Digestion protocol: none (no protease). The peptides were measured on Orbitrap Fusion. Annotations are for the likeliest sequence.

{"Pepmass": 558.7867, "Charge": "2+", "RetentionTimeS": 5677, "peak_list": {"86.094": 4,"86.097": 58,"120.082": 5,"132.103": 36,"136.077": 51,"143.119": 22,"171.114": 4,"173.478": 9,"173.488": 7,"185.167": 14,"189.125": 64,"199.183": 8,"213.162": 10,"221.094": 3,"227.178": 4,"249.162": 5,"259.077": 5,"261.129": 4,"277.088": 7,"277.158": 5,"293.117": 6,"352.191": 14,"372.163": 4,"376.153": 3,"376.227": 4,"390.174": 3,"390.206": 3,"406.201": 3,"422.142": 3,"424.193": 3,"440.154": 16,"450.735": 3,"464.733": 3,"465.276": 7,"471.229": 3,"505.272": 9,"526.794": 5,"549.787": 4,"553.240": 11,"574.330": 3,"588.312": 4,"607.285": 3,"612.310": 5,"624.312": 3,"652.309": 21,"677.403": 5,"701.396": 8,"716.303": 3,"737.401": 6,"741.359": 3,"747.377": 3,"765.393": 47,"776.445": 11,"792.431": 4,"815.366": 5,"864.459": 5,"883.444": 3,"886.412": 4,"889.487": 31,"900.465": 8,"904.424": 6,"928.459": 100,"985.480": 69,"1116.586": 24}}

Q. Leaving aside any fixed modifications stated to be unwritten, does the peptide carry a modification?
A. Yes. Reportable: oxidation on M5.

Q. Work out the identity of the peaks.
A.
b7: 928.46
b8: 985.48
y2: 189.13
Imm-L/I: 86.10
Imm-Y: 136.08
b6: 765.39
y1: 132.10
b5: 652.31
int. YEM(ox): 440.15
y3: 352.19
a2: 185.17
int. LYEM(ox): 553.24
b2: 213.16
b4: 505.27
a7: 900.47
b6-CH4SO: 701.40
int. EM(ox): 277.09
y4: 465.28
a6: 737.40
int. YE: 293.12
y7: 904.42
y5: 612.31
int. LY: 277.16
precursor-CH4SO²⁺: 526.79
b7-CH4SO: 864.46
int. LY-CO: 249.16
int. EM(ox)-H2O: 259.08
b5-CH4SO: 588.31
int. M(ox)L: 261.13
y7-H2O: 886.41
int. EM(ox)L-H2O: 372.16
y2-H2O: 171.11
precursor-H2O²⁺: 549.79
b3: 376.23
int. YG: 221.09
a5: 624.31
int. LYE: 406.20
int. M(ox)LY: 424.19
y6: 741.36
int. EM(ox)L: 390.17
int. YEM(ox)-H2O: 422.14
b6-H2O: 747.38

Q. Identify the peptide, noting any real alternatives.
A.
1. VLYEM(ox)LYGL, probability 99%

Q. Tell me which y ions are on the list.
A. y1, y2, y3, y4, y5, y6 and y7.

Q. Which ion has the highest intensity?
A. The ion b7 accounts for m/z 928.459: the first 7 residues (VLYEMLY), charge 1+.